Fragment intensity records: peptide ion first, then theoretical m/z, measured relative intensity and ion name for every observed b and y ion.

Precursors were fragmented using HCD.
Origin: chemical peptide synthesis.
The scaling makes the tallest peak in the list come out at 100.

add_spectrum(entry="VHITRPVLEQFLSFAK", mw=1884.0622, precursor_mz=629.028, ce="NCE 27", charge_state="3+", mz=[147.113, 218.150, 237.135, 350.219, 452.250, 458.790, 523.311, 565.334, 587.341, 660.875, 712.403, 717.417, 717.909, 760.933, 768.433, 824.975, 840.461, 893.504], ab=[6, 4, 47, 8, 4, 2, 2, 2, 6, 6, 4, 2, 4, 4, 29, 100, 2, 6], assignment=["y1", "y2", "b2", "b3", "y4", "b8++", "b9++", "y5", "b10++", "b11++", "y6", "b12++", "y12++", "b13++", "y13++", "y14++", "y7", "y15++"])

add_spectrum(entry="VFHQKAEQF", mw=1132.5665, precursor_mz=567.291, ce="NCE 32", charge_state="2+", mz=[166.086, 247.144, 294.145, 384.203, 420.722, 444.222, 484.751, 512.262, 517.756, 622.320, 640.357, 711.394, 750.378, 840.436, 887.437], ab=[27, 9, 10, 35, 6, 100, 6, 17, 29, 26, 8, 8, 22, 12, 41], assignment=["y1", "b2", "y2", "b3", "b7++", "y7++", "b8++", "b4", "y8++", "y5", "b5", "b6", "y6", "b7", "y7"])

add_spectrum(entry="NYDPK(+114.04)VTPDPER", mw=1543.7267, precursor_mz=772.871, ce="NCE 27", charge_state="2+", mz=[175.119, 278.114, 393.140, 401.214, 516.241, 528.278, 576.804, 613.294, 634.318, 714.342, 715.849, 732.331, 813.410, 831.400, 932.447, 1055.548, 1144.527, 1152.601, 1267.628], ab=[3, 13, 8, 34, 1, 3, 100, 18, 18, 33, 8, 2, 16, 5, 4, 3, 3, 34, 13], assignment=["y1", "b2", "b3", "y3", "y4", "y8++", "y9++", "y5", "y10++", "y6", "y11++", "b5", "y7", "b6", "b7", "y8", "b9", "y9", "y10"])

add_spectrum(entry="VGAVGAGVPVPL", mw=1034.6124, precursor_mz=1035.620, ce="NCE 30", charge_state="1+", mz=[157.097, 228.134, 229.155, 327.203, 384.224, 425.276, 455.261, 512.283, 524.344, 611.351, 708.404, 807.472], ab=[1, 9, 100, 9, 22, 18, 9, 60, 3, 31, 14, 7], assignment=["b2", "b3", "y2", "b4", "b5", "y4", "b6", "b7", "y5", "b8", "b9", "b10"])

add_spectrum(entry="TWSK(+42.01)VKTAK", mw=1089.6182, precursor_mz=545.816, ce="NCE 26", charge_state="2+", mz=[147.113, 218.150, 288.134, 319.198, 402.253, 447.293, 495.293, 644.340, 716.466, 803.499, 873.483, 944.520, 989.578], ab=[12, 4, 39, 8, 7, 7, 16, 3, 9, 100, 3, 7, 1], assignment=["y1", "y2", "b2", "y3", "y7++", "y4", "y8++", "b5", "y6", "y7", "b7", "b8", "y8"])

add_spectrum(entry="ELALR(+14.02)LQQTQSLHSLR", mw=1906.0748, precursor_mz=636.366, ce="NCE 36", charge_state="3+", mz=[175.119, 243.134, 256.651, 288.203, 313.193, 314.171, 356.709, 375.235, 471.262, 483.790, 512.294, 534.314, 597.372, 625.378, 655.862, 710.456, 712.410, 740.921, 797.463, 832.981, 838.515, 840.469, 889.523, 941.516, 966.573, 1067.621, 1069.575, 1195.679, 1197.633, 1282.711, 1310.718, 1395.795], ab=[21, 17, 23, 8, 4, 5, 5, 31, 5, 1, 57, 2, 6, 24, 1, 7, 72, 9, 25, 100, 19, 37, 12, 29, 10, 6, 10, 2, 4, 3, 3, 2], assignment=["y1", "b2", "y4++", "y2", "y5++", "b3", "y6++", "y3", "y8++", "b8++", "y4", "b9++", "b5", "y5", "y11++", "b6", "y6", "y12++", "y13++", "y14++", "b7", "y7", "y15++", "y8", "b8", "b9", "y9", "b10", "y10", "b11", "y11", "b12"])